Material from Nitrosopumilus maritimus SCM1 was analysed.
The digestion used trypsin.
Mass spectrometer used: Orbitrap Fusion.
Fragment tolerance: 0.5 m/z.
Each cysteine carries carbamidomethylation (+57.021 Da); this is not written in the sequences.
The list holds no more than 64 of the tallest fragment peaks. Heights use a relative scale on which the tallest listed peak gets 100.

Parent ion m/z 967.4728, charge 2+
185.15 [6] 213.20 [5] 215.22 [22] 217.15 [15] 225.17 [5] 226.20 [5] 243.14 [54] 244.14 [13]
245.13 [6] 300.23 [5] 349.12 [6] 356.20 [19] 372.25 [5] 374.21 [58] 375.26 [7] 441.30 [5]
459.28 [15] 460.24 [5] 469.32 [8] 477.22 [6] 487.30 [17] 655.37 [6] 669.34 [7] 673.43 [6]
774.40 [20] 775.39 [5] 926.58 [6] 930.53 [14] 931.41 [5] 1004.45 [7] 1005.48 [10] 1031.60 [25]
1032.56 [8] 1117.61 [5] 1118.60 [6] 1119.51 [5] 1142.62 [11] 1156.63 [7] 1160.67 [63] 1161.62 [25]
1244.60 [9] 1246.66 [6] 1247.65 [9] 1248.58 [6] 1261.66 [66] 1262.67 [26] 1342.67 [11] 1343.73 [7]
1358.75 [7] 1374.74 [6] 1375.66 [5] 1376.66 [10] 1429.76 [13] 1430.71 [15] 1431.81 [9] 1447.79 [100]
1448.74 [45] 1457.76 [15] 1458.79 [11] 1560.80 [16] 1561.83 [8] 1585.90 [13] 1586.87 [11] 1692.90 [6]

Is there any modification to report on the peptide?
Negative.

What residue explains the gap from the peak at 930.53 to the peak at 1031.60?
The gap amounts to 101.07; the matching residue is threonine (T) at residue mass 101.05.

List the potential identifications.
EIMIWTETRPTVQNES
Confidence in the match: near certain, 99%

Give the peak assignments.
215.22: a(2), 217.15: y(2)-H2O, 225.17: b(2)-H2O, 226.20: b(2)-NH3, 243.14: b(2), 349.12: y(3), 356.20: b(3)-H2O, 374.21: b(3), 375.26: b(3) iso1, 459.28: a(4), 469.32: b(4)-H2O, 477.22: y(4), 487.30: b(4), 655.37: b(5)-H2O, 673.43: b(5), 774.40: y(7) or b(6), 930.53: y(8), 931.41: y(8) iso1, 1004.45: b(8), 1031.60: y(9), 1032.56: y(9) iso1, 1142.62: b(9)-H2O or y(10)-H2O, 1160.67: y(10) or b(9), 1244.60: y(11)-NH3, 1261.66: y(11), 1262.67: y(11) iso1, 1358.75: b(11), 1429.76: y(12)-H2O or a(12), 1430.71: y(12)-NH3, 1431.81: y(12)-NH3 iso1, 1447.79: y(12), 1448.74: y(12) iso1, 1457.76: b(12), 1458.79: b(12) iso1, 1560.80: y(13), 1561.83: y(13) iso1, 1585.90: b(13), 1586.87: b(13) iso1

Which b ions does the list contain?
b2, b3, b4, b5, b8, b11, b12 and b13.

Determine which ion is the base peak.
The m/z 1447.79 peak is y(12), meaning the last 12 residues (WTETRPTVQNES), charge 1+.

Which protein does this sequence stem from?
Uncharacterized protein (Nmar_1704, A9A2S3), residues 101 to 116.